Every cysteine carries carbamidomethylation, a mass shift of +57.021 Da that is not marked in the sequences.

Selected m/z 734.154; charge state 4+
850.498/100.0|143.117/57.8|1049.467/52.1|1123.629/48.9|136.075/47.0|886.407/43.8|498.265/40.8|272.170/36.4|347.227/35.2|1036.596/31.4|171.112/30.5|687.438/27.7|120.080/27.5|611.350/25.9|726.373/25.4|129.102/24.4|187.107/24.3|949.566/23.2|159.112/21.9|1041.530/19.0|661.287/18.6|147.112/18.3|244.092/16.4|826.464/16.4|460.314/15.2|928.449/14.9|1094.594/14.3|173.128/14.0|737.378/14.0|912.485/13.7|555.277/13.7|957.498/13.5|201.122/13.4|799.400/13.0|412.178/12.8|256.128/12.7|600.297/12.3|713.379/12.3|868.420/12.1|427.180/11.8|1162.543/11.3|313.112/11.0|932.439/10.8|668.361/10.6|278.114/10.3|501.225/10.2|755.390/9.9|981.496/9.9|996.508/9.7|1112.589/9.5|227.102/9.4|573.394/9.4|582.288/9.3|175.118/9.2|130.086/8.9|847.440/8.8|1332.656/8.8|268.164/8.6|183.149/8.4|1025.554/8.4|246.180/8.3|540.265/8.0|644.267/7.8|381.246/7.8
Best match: AVDQSVLLMKPEAELSVSSVYNLLTVK 0.99
PTMs: none
Elemental formula: C131H221N31O42S
Share of listed intensity explained: 56%
Bonds covered: 16 of 26
From protein: Pregnancy zone protein (PZP, P20742)
Position in protein: 595-621
Protein's organism: Homo sapiens
Measured neutral mass: 2932.587 Da
Order not shown by the fragments: A1-V2, D3-S5, K10-V17
Labelled peaks: 850.498 is y7, 143.117 is a2, 1123.629 is y10, 136.075 is Y immonium, 347.227 is y3, 1036.596 is y9, 171.112 is b2, 687.438 is y6, 129.102 is y1-H2O, 187.107 is internal SV, 949.566 is y8, 159.112 is internal SV-CO, 147.112 is y1, 244.092 is internal DQ, 826.464 is b8, 460.314 is y4, 173.128 is internal LS-CO, 957.498 is b9, 201.122 is internal LS, 600.297 is b6, 713.379 is b7, 427.180 is internal PEAE, 278.114 is internal YN, 501.225 is b5, 227.102 is internal PE, 573.394 is y5, 582.288 is b6-H2O, 130.086 is y1-NH3, 847.440 is b16-H2O 2+, 246.180 is y2, 540.265 is internal PEAEL

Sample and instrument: Species sampled: Homo sapiens. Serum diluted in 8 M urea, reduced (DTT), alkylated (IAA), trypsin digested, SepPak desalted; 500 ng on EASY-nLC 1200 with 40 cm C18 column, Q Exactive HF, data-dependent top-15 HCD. Sample details: material: serum; clinical group: HLA-conferred type 1 diabetes risk; time: time of delivery. The digesting enzyme was trypsin. These are HCD spectra acquired on Q Exactive HF.